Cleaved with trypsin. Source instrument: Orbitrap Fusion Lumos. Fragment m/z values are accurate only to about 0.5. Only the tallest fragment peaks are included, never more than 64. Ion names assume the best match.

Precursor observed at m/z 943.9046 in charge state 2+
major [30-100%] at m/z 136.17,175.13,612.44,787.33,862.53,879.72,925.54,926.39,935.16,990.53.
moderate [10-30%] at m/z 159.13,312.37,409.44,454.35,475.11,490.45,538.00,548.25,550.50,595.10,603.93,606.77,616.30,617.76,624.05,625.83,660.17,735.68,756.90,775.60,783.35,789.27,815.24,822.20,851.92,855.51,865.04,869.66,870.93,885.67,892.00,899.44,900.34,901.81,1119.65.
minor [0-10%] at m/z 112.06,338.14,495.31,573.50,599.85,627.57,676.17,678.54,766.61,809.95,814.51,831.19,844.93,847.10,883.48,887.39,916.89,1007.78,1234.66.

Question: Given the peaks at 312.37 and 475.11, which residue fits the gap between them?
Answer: The observed gap, 162.74, agrees with the residue mass of tyrosine (Y), 163.06.

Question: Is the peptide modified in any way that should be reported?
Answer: No modifications to list.

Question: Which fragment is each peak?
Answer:
136.17,imm(Y)
935.16,precursor-H2O²⁺
175.13,y1
612.44,y4
862.53,y6
990.53,y7
1119.65,y8
865.04,y13²⁺
312.37,y2
409.44,b4
159.13,b2
775.60,y5
475.11,y3
1234.66,y9

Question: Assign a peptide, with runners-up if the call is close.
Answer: SAYSEDDEKSYHYHR (confident)

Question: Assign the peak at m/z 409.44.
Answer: Peak m/z 409.44 -> b4: the first 4 residues (SAYS), charge 1+.

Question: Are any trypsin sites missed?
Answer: Missed cleavages: 1; C-terminal to K9.

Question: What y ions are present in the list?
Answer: y1, y2, y3, y4, y5, y6, y7, y8, y9 and y13.

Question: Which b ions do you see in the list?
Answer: b2 and b4.